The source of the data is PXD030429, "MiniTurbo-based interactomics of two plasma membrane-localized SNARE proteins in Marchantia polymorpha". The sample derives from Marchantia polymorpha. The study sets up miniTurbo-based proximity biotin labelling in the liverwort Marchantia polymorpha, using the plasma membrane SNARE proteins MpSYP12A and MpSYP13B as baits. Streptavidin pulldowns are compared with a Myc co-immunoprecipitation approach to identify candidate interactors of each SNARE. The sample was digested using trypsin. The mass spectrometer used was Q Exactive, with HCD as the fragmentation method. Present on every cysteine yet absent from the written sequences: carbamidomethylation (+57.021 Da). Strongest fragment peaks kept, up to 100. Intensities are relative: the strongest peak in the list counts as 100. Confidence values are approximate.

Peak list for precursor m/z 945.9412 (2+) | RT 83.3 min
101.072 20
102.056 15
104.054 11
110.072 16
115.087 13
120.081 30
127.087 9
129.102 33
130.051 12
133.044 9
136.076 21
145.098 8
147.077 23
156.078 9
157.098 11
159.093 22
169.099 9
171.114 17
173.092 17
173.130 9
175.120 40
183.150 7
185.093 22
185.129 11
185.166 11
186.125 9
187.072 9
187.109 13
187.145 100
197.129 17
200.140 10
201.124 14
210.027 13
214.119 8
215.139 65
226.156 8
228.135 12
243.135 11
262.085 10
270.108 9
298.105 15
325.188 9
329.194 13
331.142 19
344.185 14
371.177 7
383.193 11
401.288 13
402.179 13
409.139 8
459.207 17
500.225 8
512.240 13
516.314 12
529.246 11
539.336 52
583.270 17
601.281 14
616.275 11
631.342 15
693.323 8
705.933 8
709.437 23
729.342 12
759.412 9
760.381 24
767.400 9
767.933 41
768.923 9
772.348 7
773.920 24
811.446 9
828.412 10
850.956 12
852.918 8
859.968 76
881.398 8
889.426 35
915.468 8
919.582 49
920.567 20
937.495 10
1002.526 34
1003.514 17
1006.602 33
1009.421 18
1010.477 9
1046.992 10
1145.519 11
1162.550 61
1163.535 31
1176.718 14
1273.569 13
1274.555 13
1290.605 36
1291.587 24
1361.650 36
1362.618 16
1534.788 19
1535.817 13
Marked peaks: y1 at 175.120, y3 at 401.288, y4 at 516.314, y5 at 631.342, y6 at 760.381, y7 at 889.426, y8 at 1002.526, y9 at 1162.550, y10 at 1290.605, y11 at 1361.650, b2 at 215.139, b3 at 344.185, b4 at 459.207, b6 at 601.281, b7 at 729.342, y9-NH3 at 1145.519, y10-NH3 at 1273.569, b2-H2O at 197.129, b5-H2O at 512.240, b6-H2O at 583.270, a2 at 187.145, internal QCL at 402.179, Imm-Q at 101.072, Imm-E at 102.056, Imm-C(cam) at 133.044
Call: TLEDAAQCLEEDDLLR (0.99)
Monoisotopic mass: 1889.8677 Da
Intensity explained: 36%
Backbone bonds with an ion: 13 of 15
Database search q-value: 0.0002
Observed mass: 1889.868 Da